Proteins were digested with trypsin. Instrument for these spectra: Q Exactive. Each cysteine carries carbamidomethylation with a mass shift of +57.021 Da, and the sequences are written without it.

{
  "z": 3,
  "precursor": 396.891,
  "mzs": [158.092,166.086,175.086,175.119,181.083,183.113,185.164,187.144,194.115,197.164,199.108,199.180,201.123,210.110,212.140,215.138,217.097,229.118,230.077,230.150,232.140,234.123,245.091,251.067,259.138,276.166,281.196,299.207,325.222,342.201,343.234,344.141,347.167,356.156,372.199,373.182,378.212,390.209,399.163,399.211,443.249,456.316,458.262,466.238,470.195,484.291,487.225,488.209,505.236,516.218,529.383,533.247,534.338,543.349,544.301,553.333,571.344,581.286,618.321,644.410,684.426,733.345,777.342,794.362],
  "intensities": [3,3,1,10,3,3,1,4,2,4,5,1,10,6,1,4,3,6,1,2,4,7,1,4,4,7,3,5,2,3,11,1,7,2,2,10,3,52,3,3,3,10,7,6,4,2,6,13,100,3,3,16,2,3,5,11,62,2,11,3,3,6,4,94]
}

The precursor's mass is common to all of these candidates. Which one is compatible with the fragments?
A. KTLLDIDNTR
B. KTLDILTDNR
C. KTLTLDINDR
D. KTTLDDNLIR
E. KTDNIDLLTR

The answer is A.

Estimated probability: 0.99
Peaks accounted for: y4 505.236; b5 571.344; y3 390.209; y4-NH3 488.209; y5 618.321; b5-H2O 553.333; b3 343.234; y1 175.119; y3-NH3 373.182; b4 456.316; internal LD-CO 201.123; y2 276.166; internal LD 229.118; y4-H2O 487.225; y6 733.345; y2-NH3 259.138; internal TL 215.138; internal TL-CO 187.144; b6 684.426; internal TLLD 443.249; y1-NH3 158.092; a5 543.349; internal LLD 342.201; y3-H2O 372.199; b2 230.150; b3-H2O 325.222; b2-H2O 212.140; internal DN 230.077